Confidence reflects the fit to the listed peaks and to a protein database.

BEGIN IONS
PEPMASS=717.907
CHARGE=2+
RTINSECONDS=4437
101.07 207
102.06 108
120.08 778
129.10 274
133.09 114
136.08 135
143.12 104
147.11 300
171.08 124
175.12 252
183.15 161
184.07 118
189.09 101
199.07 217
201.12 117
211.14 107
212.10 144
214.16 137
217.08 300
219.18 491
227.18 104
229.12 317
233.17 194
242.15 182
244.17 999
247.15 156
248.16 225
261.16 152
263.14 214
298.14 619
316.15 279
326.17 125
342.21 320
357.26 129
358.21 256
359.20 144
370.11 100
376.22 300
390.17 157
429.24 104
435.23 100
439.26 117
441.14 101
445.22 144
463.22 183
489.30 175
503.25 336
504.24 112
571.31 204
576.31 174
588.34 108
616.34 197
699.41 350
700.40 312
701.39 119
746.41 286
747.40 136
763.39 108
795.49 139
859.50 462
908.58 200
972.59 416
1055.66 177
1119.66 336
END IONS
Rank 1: N[+0.9840]TVFLIEM[+15.9949]LLPK
Reliability: high
Competing matches: none
Theoretical neutral mass: 1433.7840 Da
Share of listed intensity explained: 45%
Bonds covered: 7 of 11
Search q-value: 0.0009
Source protein: Diamine oxidase [copper-containing] (AOC1, P19801)
Protein positions: 67-78
Taxon: Homo sapiens
Neutral mass: 1433.799 Da
Order not shown by the fragments: N1-T2, E7-L10
Peak identities: 147.11 [y(1)], 244.17 [y(2)], 746.41 [y(6)], 859.50 [y(7)], 972.59 [y(8)], 1119.66 [y(9)], 217.08 [b(2)], 316.15 [b(3)], 463.22 [b(4)], 576.31 [b(5)], 129.10 [y(1)-H2O], 1055.66 [y(9)-CH4SO], 199.07 [b(2)-H2O], 298.14 [b(3)-H2O], 189.09 [a(2)], 390.17 [int. IEM[+15.9949]], 503.25 [int. LIEM[+15.9949]], 102.06 [E immonium], 120.08 [F immonium]

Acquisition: The specimen is from Homo sapiens. Recorded for this sample: material: kidney biopsy, formalin-fixed paraffin-embedded; clinical group: focal segmental glomerulosclerosis (children). Digestion enzyme: trypsin. Tandem mass spectra were obtained on Q Exactive HF by means of HCD fragmentation.